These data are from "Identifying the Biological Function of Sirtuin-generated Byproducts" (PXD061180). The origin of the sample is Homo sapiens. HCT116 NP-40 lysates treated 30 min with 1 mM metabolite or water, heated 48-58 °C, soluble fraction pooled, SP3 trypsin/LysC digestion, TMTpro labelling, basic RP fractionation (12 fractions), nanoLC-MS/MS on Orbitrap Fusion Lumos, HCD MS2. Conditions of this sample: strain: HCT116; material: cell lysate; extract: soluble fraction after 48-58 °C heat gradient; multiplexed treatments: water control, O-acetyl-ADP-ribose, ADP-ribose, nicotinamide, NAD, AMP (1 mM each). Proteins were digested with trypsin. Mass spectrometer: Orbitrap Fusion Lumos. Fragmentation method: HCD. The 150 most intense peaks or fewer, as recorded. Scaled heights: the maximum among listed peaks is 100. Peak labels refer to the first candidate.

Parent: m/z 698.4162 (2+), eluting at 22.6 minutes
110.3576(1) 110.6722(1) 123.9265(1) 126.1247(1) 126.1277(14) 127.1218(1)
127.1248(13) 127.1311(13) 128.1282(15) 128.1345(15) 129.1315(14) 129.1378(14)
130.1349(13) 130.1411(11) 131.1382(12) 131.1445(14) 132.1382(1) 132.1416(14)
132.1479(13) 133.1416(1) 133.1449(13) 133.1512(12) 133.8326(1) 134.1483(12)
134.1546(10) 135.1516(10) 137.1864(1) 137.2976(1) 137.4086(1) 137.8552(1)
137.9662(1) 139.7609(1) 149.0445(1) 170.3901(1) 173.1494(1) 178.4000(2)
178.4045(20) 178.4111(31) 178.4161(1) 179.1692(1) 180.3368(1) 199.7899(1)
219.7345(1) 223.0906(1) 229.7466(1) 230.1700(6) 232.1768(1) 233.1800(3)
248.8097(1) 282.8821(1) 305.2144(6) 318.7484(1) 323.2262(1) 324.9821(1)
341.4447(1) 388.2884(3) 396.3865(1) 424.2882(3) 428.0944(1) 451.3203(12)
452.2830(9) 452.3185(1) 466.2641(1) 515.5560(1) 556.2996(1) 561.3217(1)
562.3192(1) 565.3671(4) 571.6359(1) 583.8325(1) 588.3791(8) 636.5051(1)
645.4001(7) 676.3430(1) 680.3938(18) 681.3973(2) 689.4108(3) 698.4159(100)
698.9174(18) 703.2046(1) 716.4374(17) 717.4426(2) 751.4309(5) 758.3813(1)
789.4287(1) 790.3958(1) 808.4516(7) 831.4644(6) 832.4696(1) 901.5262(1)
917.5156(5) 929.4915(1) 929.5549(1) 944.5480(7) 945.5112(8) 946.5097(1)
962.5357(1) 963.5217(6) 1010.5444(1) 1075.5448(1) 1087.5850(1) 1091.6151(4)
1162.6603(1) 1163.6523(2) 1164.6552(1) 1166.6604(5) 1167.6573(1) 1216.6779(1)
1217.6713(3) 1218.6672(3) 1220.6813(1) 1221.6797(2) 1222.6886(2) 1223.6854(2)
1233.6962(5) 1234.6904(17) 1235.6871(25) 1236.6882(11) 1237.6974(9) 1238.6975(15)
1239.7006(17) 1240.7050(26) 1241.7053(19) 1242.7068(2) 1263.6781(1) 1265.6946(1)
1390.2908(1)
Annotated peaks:
  698.42 precursor++
  698.92 precursor++ 13C
  680.39 b3
  716.44 y4
  128.13 reporter
  128.13 reporter
  129.13 reporter
  131.14 reporter
  132.14 reporter
  129.14 reporter
  126.13 reporter
  132.15 reporter
  133.14 reporter
  127.13 reporter
  127.12 reporter
  130.13 reporter
  134.15 reporter
  451.32 y1
  133.15 reporter
  131.14 reporter
  130.14 reporter
  134.15 reporter
  135.15 reporter
  452.28 b1
  945.51 b6
  588.38 y2
  944.55 y6
  645.40 y3
  808.45 b5
  831.46 y5
  305.21 tag ion
  917.52 a6
  751.43 b4
  565.37 b2
  689.41 precursor-H2O++
  424.29 a1
  681.40 b3 13C
  717.44 y4 13C
  946.51 b6 13C
  133.14 reporter
  132.14 reporter
  127.12 reporter
  126.12 reporter
  832.47 y5 13C
Interpretation: [TMTpro]-FLDAGHK[TMTpro]
Posterior probability: 0.99
Mods: a TMTpro tag on the N-terminus and a TMTpro tag on K7; Formula: C52[13C]14H104N12[15N]4O16; Calculated monoisotopic mass: 1394.8167 Da; Precursor mass error: +0.8 ppm; Share of listed intensity explained: 63%; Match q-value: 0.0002; Neutral mass: 1394.818 Da